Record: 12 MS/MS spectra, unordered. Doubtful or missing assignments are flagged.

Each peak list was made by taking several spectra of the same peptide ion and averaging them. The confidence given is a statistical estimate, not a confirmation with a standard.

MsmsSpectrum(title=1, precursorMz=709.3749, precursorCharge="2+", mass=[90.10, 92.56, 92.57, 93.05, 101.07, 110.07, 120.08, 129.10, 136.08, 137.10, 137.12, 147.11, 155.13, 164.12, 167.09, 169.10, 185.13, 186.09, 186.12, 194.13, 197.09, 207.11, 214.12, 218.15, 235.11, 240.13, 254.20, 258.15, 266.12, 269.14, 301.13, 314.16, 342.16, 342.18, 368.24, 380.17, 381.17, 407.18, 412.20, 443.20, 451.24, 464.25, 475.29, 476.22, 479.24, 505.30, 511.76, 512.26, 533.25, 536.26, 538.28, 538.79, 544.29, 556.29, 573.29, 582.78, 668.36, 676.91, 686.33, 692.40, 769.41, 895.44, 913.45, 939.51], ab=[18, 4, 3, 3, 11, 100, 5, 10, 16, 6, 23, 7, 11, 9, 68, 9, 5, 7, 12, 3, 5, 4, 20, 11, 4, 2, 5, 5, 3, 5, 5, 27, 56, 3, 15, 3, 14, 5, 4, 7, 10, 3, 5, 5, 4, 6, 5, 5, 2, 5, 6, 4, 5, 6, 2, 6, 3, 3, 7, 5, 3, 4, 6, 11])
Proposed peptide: VNAGHGLTYHNVK(+8)
Est. probability: 99%
Close rivals: n/a
Modified residues: a heavy SILAC label on K13
Calculated monoisotopic mass: 1416.7353 Da
Intensity explained: 42%
Protein match: Pyridoxine 5'-phosphate synthase (pdxJ, P0A794)
Position in protein: 189-201
Protein's organism: Escherichia coli
Stretches of unproven order: V1-N2, A3-G4
Annotated peaks: 155.13 is y1 +K(+8); 254.20 is y2 +V; 368.24 is y3 +N; 505.30 is y4 +H; 668.36 is y5 +Y; 769.41 is y6 +T; 939.51 is y8 +GL; 538.79 is y9(2+) +H; 214.12 is b2 +VN; 342.18 is b4 +AG; 479.24 is b5 +H; 536.26 is b6 +G; 913.45 is b9 +LTY; 582.78 is b11(2+) +HN; 137.12 is y1-18; 197.09 is b2-17; 895.44 is b9-18; 186.12 is a2; 451.24 is a5; 266.12 is int AGH; 380.17 is int NAGH; 110.07 is Imm-H; 136.08 is Imm-Y

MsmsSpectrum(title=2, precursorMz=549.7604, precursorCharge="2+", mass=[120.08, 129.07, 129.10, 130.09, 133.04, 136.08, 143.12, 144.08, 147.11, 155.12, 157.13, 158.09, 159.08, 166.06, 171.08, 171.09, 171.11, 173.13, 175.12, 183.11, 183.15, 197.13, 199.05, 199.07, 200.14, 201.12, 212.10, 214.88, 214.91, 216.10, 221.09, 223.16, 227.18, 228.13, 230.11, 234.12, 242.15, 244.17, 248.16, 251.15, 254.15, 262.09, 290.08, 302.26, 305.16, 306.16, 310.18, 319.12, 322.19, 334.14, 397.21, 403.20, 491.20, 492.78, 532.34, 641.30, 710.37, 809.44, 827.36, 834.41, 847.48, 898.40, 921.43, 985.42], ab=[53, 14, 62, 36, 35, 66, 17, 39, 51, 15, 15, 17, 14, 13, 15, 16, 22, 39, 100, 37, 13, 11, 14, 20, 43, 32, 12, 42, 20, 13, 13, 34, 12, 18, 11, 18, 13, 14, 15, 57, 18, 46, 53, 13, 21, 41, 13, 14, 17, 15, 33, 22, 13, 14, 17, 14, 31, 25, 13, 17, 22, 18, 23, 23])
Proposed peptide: C(cam)EVAEISYK
Est. probability: 99%
Close rivals: n/a
Modified residues: carbamidomethylation on C1
Calculated monoisotopic mass: 1097.5063 Da
Intensity explained: 28%
Protein match: DNA-binding transcriptional dual regulator CRP (crp, P0ACJ8)
Position in protein: 93-101
Protein's organism: Escherichia coli
Stretches of unproven order: C1-E2, A4-I6
Annotated peaks: 147.11 is y1 +K; 310.18 is y2 +Y; 397.21 is y3 +S; 710.37 is y6 +AEI; 809.44 is y7 +V; 290.08 is b2 +C(cam)E; 129.10 is y1-18; 130.09 is y1-17; 133.04 is a1; 262.09 is a2; 136.08 is Imm-Y

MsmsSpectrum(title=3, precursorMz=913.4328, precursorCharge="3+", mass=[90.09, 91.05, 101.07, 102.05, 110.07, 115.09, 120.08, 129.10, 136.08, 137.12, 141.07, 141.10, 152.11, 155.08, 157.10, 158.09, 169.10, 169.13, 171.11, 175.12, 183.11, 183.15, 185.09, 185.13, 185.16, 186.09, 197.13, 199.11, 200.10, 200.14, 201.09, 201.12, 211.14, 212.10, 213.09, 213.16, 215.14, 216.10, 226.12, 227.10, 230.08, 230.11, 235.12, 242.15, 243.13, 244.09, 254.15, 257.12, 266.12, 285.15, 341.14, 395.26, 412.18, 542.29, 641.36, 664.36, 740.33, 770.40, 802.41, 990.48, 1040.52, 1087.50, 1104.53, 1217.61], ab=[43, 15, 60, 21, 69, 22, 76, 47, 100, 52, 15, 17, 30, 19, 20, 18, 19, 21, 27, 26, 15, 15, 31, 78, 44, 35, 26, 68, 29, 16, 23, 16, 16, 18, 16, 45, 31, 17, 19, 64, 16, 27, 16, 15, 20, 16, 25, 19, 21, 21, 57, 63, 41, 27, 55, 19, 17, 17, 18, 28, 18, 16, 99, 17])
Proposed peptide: AAPENAVANAYDM(cam)VINGYEVGGGSVR(cam)
Est. probability: 25%
Close rivals: (cam)-AAPENAVANAYDMVINGYEVGGGSVR(cam) 20%; another sequence or form 55%
The site of the modification is ambiguous.
Annotated peaks (top candidate): 115.09 is a2; 102.05 is Imm-E; 136.08 is Imm-Y

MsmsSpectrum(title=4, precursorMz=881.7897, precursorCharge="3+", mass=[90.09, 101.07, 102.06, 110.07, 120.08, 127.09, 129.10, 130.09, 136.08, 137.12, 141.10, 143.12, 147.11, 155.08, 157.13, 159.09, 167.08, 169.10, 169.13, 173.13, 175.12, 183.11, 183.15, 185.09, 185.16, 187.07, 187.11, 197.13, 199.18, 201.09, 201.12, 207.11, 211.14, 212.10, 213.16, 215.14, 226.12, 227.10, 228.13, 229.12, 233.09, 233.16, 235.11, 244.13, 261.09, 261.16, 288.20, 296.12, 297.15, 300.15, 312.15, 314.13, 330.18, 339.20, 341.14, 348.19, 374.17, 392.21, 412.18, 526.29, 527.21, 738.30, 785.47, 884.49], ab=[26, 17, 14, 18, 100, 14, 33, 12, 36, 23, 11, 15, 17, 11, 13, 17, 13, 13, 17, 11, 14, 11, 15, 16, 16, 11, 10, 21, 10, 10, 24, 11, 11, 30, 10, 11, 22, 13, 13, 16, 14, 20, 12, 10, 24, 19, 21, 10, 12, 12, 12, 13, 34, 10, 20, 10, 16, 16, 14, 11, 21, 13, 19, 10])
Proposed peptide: EMLIADGIDPNE(co2)LLNSLAAVKSGTK
Est. probability: 60%
Close rivals: another sequence or form 40%
Annotated peaks: 147.11 is y1 +K; 392.21 is y4 +SGT; 261.09 is b2 +EM; 374.17 is b3 +L; 129.10 is y1-18; 130.09 is y1-17; 102.06 is a1; 233.09 is a2

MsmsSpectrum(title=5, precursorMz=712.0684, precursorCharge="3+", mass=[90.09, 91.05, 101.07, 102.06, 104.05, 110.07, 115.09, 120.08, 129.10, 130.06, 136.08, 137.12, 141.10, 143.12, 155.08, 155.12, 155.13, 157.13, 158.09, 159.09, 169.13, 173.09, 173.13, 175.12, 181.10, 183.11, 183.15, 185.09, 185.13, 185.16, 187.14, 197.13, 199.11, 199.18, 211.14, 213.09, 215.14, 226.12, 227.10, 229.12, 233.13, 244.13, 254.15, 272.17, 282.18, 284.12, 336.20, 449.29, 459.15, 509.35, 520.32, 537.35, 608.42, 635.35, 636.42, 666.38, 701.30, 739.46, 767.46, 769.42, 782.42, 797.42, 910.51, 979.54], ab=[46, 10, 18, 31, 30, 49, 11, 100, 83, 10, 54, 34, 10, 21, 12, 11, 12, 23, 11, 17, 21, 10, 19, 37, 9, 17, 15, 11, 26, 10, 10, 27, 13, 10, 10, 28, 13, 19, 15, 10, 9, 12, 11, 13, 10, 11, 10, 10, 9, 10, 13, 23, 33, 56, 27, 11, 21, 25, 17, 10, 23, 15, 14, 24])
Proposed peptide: R(+10)VGETLMIGDEVTVTVLGVK(+8)
Est. probability: 60%
Close rivals: another sequence or form 40%
Annotated peaks: 155.13 is y1 +K(+8); 666.38 is b6; 797.42 is b7 +M; 910.51 is b8 +I; 137.12 is y1-18; 782.42 is y15-18(2+); 769.42 is a7; 102.06 is Imm-E; 104.05 is Imm-M

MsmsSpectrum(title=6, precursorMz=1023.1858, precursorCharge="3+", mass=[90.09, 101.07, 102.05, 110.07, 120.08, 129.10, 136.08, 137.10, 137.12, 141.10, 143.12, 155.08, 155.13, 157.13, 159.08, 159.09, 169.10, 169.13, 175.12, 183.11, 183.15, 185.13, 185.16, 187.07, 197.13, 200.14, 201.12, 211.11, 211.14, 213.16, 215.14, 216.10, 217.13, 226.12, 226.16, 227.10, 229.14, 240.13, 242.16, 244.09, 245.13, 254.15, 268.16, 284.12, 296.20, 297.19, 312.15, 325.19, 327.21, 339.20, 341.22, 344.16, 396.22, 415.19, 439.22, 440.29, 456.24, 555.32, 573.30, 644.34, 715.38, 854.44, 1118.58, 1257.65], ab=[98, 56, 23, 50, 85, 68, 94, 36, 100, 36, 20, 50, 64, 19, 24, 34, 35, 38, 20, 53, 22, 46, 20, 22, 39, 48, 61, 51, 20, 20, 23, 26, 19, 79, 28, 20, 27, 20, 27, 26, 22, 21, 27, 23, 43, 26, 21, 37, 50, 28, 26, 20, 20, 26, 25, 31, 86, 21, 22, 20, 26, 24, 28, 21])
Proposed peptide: INLDIPGAVAQ(deam)ALREDLGGTVDAN(deam)NDITAK(deam)
Est. probability: 20%
Close rivals: INLDIPGAVAQ(deam)ALREDLGGTVDANN(deam)DITAK(deam) 20%; INLDIPGAVAQALREDLGGTVDAN(deam)N(deam)DITAK(deam) 15%; another sequence or form 45%
The site of the modification is ambiguous.
Annotated peaks (top candidate): 110.07 is y2(2+) +AK(deam); 217.13 is y4(2+) +IT; 341.22 is b3 +INL; 456.24 is b4 +D; 201.12 is y2-18; 644.34 is y6-18; 211.11 is b2-17; 439.22 is b4-17; 200.14 is a2; 102.05 is Imm-E

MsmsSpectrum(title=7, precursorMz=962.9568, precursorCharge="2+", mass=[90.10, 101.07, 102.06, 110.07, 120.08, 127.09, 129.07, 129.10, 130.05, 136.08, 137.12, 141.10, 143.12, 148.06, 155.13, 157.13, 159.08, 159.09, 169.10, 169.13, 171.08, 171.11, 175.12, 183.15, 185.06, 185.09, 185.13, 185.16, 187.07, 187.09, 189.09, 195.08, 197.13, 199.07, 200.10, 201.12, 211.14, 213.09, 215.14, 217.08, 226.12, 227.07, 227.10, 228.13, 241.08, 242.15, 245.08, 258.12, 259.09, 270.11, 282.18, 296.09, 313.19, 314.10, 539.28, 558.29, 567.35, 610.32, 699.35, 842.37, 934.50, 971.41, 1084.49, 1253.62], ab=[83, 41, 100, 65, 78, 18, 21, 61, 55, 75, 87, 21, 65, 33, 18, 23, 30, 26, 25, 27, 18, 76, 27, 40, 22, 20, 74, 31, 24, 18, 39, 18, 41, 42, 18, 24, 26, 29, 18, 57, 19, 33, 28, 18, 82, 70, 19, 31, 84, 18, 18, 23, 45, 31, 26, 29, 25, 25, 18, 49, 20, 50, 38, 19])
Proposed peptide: AWFQVEDDGPGIAPEQR(+10)
Est. probability: 90%
Close rivals: n/a
Modified residues: a heavy SILAC label on R17
Calculated monoisotopic mass: 1923.8991 Da
Intensity explained: 19%
Protein match: Sensor histidine kinase EnvZ (envZ, P0AEJ4)
Position in protein: 367-383
Protein's organism: Escherichia coli
Stretches of unproven order: A1-W2, F3-D8, G9-I12, P14-E15
Annotated peaks: 185.13 is y1 +R(+10); 313.19 is y2 +Q; 539.28 is y4 +PE; 610.32 is y5 +A; 934.50 is y9; 258.12 is b2 +AW; 101.07 is Imm-Q; 102.06 is Imm-E; 120.08 is Imm-F; 159.09 is Imm-W

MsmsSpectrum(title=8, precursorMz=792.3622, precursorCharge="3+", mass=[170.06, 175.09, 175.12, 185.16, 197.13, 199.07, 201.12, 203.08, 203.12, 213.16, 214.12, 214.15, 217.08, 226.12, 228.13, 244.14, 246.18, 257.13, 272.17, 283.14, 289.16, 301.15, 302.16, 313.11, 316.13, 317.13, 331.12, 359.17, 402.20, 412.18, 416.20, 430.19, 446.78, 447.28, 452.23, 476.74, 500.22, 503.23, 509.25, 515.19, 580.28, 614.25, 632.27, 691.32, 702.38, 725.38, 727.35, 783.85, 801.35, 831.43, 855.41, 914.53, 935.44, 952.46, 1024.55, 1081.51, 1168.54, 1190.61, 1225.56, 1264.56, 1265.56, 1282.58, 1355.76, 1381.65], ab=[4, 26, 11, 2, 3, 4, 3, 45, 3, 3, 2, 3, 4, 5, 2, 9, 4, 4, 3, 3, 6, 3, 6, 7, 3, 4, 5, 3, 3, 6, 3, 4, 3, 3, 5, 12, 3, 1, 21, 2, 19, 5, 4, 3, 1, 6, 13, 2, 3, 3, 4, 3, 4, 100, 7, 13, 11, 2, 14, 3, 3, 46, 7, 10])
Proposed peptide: (succ)-FSGEVRAM(ox)VGGSEPQFAGYNR
Est. probability: 99%
Close rivals: n/a
Modified residues: succinylation on the N-terminus and oxidation on M8
Calculated monoisotopic mass: 2374.0648 Da
Intensity explained: 61%
Protein match: Penicillin-binding protein 1B (mrcB, P02919)
Position in protein: 480-500
Protein's organism: Escherichia coli
Stretches of unproven order: F1-M8
Annotated peaks: 175.12 is y1 +R; 289.16 is y2 +N; 452.23 is y3 +Y; 509.25 is y4 +G; 580.28 is y5 +A; 727.35 is y6 +F; 855.41 is y7 +Q; 952.46 is y8 +P; 476.74 is y8(2+); 1081.51 is y9 +E; 1168.54 is y10 +S; 1225.56 is y11 +G; 1282.58 is y12 +G; 1381.65 is y13 +V; 691.32 is y13(2+); 935.44 is y8-17; 1264.56 is y12-18; 1265.56 is y12-17; 199.07 is int SE-18; 214.12 is int VGG; 217.08 is int SE; 226.12 is int PQ; 301.15 is int VGGS; 331.12 is int GGSE

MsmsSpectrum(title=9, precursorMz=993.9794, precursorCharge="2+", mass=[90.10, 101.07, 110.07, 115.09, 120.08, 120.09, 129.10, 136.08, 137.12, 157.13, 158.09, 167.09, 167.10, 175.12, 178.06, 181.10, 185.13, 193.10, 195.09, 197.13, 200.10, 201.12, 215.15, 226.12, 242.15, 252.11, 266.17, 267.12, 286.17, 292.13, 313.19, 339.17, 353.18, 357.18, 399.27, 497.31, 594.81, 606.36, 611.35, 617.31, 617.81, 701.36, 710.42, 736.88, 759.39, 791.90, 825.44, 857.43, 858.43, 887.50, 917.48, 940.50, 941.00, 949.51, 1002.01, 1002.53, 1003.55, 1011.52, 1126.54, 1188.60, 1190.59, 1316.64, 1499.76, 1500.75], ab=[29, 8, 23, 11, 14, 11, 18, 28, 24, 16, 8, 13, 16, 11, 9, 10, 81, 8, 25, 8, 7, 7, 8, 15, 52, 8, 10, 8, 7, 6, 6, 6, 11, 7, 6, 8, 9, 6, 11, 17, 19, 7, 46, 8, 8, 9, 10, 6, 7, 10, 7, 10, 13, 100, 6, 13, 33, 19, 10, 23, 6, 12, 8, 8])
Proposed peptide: GHGK(deam)DALGQ(deam)VDIVANYN(deam)GR
Est. probability: 30%
Close rivals: GHGK(deam)DALGQVDIVAN(deam)YN(deam)GR 15%; GHGK(deam)DALGQ(deam)VDIVAN(deam)YNGR 10%; another sequence or form 45%
The site of the modification is ambiguous.
Annotated peaks (top candidate): 175.12 is y1 +R; 195.09 is b2 +GH; 252.11 is b3 +G; 158.09 is y1-17; 617.31 is y11-17(2+); 167.09 is a2; 110.07 is Imm-H; 136.08 is Imm-Y; 617.81 is y11-17(2+) iso1

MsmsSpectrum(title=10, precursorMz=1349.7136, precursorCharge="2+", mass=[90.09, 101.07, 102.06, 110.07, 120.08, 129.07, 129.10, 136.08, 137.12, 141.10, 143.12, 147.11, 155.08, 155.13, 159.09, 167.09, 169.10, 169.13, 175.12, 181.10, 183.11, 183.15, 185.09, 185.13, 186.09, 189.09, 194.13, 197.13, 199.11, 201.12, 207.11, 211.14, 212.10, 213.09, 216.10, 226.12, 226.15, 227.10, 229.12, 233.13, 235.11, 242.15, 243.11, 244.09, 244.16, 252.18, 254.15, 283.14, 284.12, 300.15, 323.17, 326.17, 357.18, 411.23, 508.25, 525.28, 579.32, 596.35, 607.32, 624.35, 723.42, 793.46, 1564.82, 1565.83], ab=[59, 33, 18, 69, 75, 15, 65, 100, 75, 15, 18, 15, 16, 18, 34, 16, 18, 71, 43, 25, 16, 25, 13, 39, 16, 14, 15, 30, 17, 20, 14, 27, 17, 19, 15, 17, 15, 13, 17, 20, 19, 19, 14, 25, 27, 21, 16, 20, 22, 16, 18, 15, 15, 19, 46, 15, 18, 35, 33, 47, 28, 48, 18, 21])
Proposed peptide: KGNA(me3)NVVFFDGITAGEKDFSTLVAR
Est. probability: 60%
Close rivals: another sequence or form 40%
Annotated peaks: 175.12 is y1 +R; 793.46 is y7; 1564.82 is y15; 169.10 is b2-17; 283.14 is b3-17; 102.06 is Imm-E; 120.08 is Imm-F; 1565.83 is y15 iso1

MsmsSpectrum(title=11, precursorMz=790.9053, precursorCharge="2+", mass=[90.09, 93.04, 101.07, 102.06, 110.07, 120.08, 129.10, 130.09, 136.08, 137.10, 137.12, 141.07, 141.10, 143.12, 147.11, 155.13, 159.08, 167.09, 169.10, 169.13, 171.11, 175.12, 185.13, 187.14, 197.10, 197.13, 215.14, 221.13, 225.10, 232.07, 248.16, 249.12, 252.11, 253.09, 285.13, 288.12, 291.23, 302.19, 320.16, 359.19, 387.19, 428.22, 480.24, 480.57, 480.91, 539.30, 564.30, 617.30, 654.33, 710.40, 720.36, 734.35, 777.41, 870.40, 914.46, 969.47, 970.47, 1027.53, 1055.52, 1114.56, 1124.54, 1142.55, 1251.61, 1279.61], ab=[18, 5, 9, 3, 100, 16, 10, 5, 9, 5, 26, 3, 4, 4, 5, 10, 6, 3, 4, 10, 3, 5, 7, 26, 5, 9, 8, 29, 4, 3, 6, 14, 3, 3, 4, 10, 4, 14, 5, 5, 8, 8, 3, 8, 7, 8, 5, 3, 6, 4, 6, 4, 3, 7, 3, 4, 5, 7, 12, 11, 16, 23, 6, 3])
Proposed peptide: TITIR(+10)DESESHFK(+8)
Est. probability: 99%
Close rivals: n/a
Modified residues: a heavy SILAC label on R5 and a heavy SILAC label on K13
Calculated monoisotopic mass: 1579.7961 Da
Intensity explained: 52%
Protein match: N(4)-acetylcytidine amidohydrolase (yqfB, P67603)
Position in protein: 22-34
Protein's organism: Escherichia coli
Stretches of unproven order: T1-I2, T3-D6, E7-E9
Annotated peaks: 155.13 is y1 +K(+8); 302.19 is y2 +F; 215.14 is b2 +TI; 710.40 is b6; 1055.52 is b9 +ESE; 1142.55 is b10 +S; 1279.61 is b11 +H; 137.12 is y1-18; 197.13 is b2-18; 1124.54 is b10-18; 187.14 is a2; 1027.53 is a9; 1114.56 is a10; 1251.61 is a11; 197.10 is int SH-28; 225.10 is int SH; 285.13 is int HF; 102.06 is Imm-E; 110.07 is Imm-H; 120.08 is Imm-F

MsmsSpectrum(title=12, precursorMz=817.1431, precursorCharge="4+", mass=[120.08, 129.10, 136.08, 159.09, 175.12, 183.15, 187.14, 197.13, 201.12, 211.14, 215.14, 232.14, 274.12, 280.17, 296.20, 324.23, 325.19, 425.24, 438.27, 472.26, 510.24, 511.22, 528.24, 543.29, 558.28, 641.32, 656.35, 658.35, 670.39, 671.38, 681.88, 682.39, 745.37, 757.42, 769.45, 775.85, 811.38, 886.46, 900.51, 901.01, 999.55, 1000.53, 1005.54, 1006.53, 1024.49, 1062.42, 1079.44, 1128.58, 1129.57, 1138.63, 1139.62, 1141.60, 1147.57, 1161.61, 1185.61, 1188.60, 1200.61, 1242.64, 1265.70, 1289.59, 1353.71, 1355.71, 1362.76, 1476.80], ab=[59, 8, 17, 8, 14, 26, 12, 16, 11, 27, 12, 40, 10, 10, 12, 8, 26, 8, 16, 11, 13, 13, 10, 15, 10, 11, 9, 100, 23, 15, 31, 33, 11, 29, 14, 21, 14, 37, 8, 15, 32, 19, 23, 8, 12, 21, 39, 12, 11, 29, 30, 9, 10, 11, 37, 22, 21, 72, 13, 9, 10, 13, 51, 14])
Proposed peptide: EGNNLYC(cam)EVPINFAM(ox)AALGGEIEVPTLDGR
Est. probability: 90%
Close rivals: n/a
Modified residues: carbamidomethylation on C7 and oxidation on M15
Calculated monoisotopic mass: 3264.5431 Da
Intensity explained: 54%
Protein match: Chaperone protein DnaJ (dnaJ, P08622)
Position in protein: 259-288
Protein's organism: Escherichia coli
Stretches of unproven order: E1-L5, Y6-V9, P10-I11, N12-A17, P25-D28
Annotated peaks: 175.12 is y1 +R; 232.14 is y2 +G; 658.35 is y6; 757.42 is y7 +V; 886.46 is y8 +E; 999.55 is y9 +I; 1128.58 is y10 +E; 1185.61 is y11 +G; 1242.64 is y12 +G; 1355.71 is y13 +L; 528.24 is b5; 1079.44 is b9; 1289.59 is b11 +PI; 543.29 is y5-18; 641.32 is y6-17; 510.24 is b5-18; 1062.42 is b9-17; 183.15 is int PI-28; 187.14 is int TL-28; 197.13 is int VP; 211.14 is int PI; 215.14 is int TL; 325.19 is int PIN; 472.26 is int PINF; 120.08 is Imm-F; 136.08 is Imm-Y

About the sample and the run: This sample is of Escherichia coli origin. Fragmentation technique: HCD.